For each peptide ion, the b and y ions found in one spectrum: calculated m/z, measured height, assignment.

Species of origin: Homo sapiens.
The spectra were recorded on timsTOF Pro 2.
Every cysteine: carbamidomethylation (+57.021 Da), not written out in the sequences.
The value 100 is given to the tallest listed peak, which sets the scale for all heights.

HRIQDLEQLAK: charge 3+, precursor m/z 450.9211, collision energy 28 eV
294.167 67 b2
325.672 100 b5++
331.234 8 y3
382.214 46 b6++
407.251 42 b3
446.735 43 b7++
510.765 64 b8++
535.310 8 b4
567.307 20 b9++
588.335 30 y5
650.337 70 b5
763.421 8 b6
892.464 27 b7
1020.522 37 b8
1133.606 32 b9

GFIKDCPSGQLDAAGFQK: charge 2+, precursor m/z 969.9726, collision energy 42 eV
479.261 41 y4
550.298 76 y5
561.303 100 b5
621.336 92 y6
721.334 17 b6
962.440 53 b9
977.505 33 y9
1034.526 76 y10
1090.499 42 b10
1121.559 18 y11
1218.611 61 y12
1378.642 32 y13
1460.684 42 b14
1493.669 17 y14
1621.764 41 y15

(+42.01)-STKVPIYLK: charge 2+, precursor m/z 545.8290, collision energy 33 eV
423.260 23 y3
458.261 46 b4
633.397 100 y5
668.398 56 b6
732.465 40 y6